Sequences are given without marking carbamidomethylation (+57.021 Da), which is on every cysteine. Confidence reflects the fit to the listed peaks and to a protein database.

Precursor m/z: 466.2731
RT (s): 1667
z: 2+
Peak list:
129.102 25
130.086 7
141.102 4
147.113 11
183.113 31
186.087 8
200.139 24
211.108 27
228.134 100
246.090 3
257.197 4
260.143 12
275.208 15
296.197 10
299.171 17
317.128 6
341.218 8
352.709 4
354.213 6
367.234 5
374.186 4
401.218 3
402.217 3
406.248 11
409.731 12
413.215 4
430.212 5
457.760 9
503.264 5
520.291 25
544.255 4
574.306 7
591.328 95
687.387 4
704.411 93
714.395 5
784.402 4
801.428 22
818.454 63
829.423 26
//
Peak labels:
  147.113 y(1)
  275.208 y(2)
  406.248 y(3)
  520.291 y(4)
  591.328 y(5)
  704.411 y(6)
  352.709 y(6) 2+
  818.454 y(7)
  409.731 y(7) 2+
  228.134 b(2)
  341.218 b(3)
  129.102 y(1)-H2O
  130.086 y(1)-NH3
  257.197 y(2)-H2O
  503.264 y(4)-NH3
  574.306 y(5)-NH3
  687.387 y(6)-NH3
  801.428 y(7)-NH3
  401.218 y(7)-NH3 2+
  211.108 b(2)-NH3
  200.139 a(2)
  457.760 prec-NH3 2+
  186.087 int(AN)
  246.090 int(NM)
  260.143 int(MK)
  299.171 int(NIA)
  317.128 int(ANM)
  374.186 int(NMK)
  413.215 int(NIAN)
  430.212 int(IANM)
Match: LNIANMKK
Confidence: confident
Molecular formula: C40H74N12O11S; Error: -0.5 ppm; Share of listed intensity explained: 87%; Cleavages seen: 7 of 7; Taxon: Homo sapiens; Neutral mass: 930.532 Da; Order not fixed by the main ion series: none

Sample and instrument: Sample source (organism): Homo sapiens. Protease: trypsin. These are HCD spectra.